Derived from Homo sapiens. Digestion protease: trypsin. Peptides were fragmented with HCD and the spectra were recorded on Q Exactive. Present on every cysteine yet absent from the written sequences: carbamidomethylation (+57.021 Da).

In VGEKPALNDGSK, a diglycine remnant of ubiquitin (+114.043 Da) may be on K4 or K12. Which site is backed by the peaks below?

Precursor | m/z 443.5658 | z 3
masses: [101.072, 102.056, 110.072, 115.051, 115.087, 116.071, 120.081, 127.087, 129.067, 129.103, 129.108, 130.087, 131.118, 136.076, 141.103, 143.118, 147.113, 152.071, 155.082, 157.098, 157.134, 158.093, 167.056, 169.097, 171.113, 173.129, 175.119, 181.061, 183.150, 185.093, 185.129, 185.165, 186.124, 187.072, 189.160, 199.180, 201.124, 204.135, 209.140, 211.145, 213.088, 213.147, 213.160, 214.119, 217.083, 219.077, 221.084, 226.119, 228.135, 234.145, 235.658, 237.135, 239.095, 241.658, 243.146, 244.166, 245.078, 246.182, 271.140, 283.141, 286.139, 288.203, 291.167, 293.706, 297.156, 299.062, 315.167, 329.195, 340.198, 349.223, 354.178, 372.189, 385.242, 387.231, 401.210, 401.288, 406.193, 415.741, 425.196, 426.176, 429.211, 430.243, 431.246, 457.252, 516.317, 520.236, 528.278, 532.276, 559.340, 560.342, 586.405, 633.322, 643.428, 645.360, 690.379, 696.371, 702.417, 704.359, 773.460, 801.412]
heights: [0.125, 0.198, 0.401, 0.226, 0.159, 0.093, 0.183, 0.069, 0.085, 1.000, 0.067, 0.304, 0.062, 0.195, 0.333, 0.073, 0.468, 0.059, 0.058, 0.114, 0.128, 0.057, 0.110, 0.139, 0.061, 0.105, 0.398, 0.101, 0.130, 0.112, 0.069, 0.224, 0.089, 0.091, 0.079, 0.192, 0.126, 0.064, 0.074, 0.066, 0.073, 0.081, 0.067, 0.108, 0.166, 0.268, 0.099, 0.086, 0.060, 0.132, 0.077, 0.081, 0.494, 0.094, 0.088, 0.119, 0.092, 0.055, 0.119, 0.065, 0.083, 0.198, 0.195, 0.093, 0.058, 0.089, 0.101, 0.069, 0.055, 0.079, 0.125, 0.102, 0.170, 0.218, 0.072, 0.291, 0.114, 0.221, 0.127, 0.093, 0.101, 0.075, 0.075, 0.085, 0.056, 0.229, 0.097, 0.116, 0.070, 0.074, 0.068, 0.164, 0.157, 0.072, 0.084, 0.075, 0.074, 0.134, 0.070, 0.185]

Supporting ion data: y1 at 147.113, y3 at 291.167 and y8 at 801.412. Fit: K4, not K12. The site turns out to be K4: VGEK[GG]PALNDGSK.

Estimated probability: 99%
Marked peaks: 102.056: imm. E | 129.103: a2 | 130.087: y1-NH3 | 147.113: y1 | 157.098: b2 | 234.145: y2 | 286.139: b3 | 291.167: y3 | 401.210: y8²⁺ | 406.193: y4 | 429.211: int GEK[GG] | 520.236: y5 | 528.278: b4 | 633.322: y6 | 696.371: b6 | 704.359: y7 | 801.412: y8